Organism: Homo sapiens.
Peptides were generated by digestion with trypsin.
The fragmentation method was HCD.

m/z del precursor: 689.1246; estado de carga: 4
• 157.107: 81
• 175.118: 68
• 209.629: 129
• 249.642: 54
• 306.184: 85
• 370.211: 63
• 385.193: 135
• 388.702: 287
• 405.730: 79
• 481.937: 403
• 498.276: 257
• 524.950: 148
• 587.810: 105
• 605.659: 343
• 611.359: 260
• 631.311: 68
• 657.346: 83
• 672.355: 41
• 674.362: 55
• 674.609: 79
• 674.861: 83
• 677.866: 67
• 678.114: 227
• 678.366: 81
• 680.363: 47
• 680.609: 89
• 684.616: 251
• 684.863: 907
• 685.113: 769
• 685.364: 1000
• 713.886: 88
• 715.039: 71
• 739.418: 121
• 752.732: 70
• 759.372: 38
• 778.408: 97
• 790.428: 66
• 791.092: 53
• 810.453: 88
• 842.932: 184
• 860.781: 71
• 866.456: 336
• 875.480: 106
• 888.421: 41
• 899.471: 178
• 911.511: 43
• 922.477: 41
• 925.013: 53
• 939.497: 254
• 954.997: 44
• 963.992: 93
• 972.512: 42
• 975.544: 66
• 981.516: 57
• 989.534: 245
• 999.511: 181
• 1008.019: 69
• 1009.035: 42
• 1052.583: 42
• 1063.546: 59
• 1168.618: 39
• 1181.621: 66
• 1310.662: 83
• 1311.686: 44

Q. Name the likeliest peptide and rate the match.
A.
#1 RNNLLQAELEELRAVVEQTERSR, almost certain

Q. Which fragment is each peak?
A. {"157.107": "y1-H2O", "175.118": "y1", "209.629": "y3++", "249.642": "b4++", "306.184": "b5++", "370.211": "b6++", "385.193": "b3", "388.702": "y6++", "405.730": "b7++", "481.937": "y12+++", "498.276": "b4", "524.950": "y13+++", "587.810": "y10++", "605.659": "y15+++", "611.359": "b5", "631.311": "y5-NH3", "657.346": "y11-NH3++", "672.355": "y17+++", "684.616": "prec-H2O++++", "684.863": "prec-NH3++++", "685.113": "prec-NH3++++ 13C", "685.364": "prec-NH3++++ 13C2", "713.886": "y12-NH3++", "715.039": "y18+++", "739.418": "b6", "752.732": "y19+++", "759.372": "y6-NH3", "778.408": "y13-NH3++", "790.428": "b13++", "810.453": "b7", "842.932": "y14-NH3++", "866.456": "y22+++", "875.480": "b15++", "888.421": "y7-NH3", "899.471": "y15-NH3++", "922.477": "b8-NH3", "925.013": "b16++", "939.497": "b8", "963.992": "y16-NH3++", "972.512": "y16++", "989.534": "b17++", "999.511": "y17-NH3++", "1008.019": "y17++", "1052.583": "b9", "1063.546": "y18-NH3++", "1168.618": "b20++", "1181.621": "b10", "1310.662": "b11"}

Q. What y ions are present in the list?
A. y1, y3, y6, y10, y12, y13, y15, y16, y17, y18, y19 and y22.

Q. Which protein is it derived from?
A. Myosin-6 (MYH6, P13533), residues 1679 to 1701 (not unique: other genes encoding it, 1).